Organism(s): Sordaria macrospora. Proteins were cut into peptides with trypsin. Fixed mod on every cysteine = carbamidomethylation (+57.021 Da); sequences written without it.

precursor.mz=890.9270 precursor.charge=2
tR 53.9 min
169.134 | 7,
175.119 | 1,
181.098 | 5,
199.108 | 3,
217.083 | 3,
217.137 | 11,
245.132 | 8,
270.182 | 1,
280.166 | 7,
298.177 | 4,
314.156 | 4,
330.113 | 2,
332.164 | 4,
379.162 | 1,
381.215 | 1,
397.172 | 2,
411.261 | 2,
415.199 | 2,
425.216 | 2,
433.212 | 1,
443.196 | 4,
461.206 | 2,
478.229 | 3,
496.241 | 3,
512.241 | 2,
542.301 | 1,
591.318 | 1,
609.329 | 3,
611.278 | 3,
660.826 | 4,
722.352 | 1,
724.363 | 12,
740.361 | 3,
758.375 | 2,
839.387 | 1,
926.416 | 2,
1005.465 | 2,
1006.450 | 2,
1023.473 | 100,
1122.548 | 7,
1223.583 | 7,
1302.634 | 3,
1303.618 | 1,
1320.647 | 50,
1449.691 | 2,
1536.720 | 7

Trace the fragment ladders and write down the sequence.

With a charge of 2+, the precursor at m/z 890.9270 amounts to 1779.839 Da as a neutral molecule.

The y ladder begins at 19.018 (water plus a proton) and is read from the C-terminus:
y1 175.119: +156.101 = R
y3 425.216: +250.097 = tentatively S + Y, order unknown
y 611.278: +186.062 = tentatively W, or A + D, or E + G, order unknown
y 724.363: +113.085 = L/I
y 839.387: +115.024 = D
y 926.416: +87.029 = S
y 1023.473: +97.057 = P
y 1122.548: +99.075 = V
y 1223.583: +101.035 = T
y 1320.647: +97.064 = P
y 1449.691: +129.044 = E
y 1536.720: +87.029 = S
MH+ minus the last y ion: 244.13 = tentatively F + P, or L/I + M, order unknown

b series, N-terminal residue first, counted from a proton (1.007):
b2 245.132: +244.125 = tentatively F + P, or L/I + M, order unknown
b3 332.164: +87.032 = S
b4 461.206: +129.042 = E
b 758.375: +297.169 = a gap that this step does not resolve

That gives [gap 244.125]SEPTVPSDL[gap 186.062][gap 250.097]R; these steps do not settle the rest. Read L as L or I.

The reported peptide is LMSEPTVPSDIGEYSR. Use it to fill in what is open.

LM accounts for the 244.125 gap (calc. 244.125).
GE accounts for the 186.062 gap (calc. 186.064).
YS accounts for the 250.097 gap (calc. 250.095).
The peptide's calculated mass is 1779.835 Da.

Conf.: 99%
What each peak is: 175.12 (y1), 181.10 (internal-PT-H2O), 199.11 (internal-PT), 217.08 (internal-SE), 217.14 (a2), 245.13 (b2), 280.17 (internal-PTV-H2O), 298.18 (internal-PTV), 314.16 (b3-H2O), 332.16 (b3), 425.22 (y3), 433.21 (a4), 443.20 (b4-H2O), 461.21 (b4), 512.24 (y9++), 611.28 (y5), 660.83 (y12++), 724.36 (y6), 740.36 (b7-H2O), 758.38 (b7), 839.39 (y7), 926.42 (y8), 1005.47 (y9-H2O), 1006.45 (y9-NH3), 1023.47 (y9), 1122.55 (y10), 1223.58 (y11), 1302.63 (y12-H2O), 1303.62 (y12-NH3), 1320.65 (y12), 1449.69 (y13), 1536.72 (y14)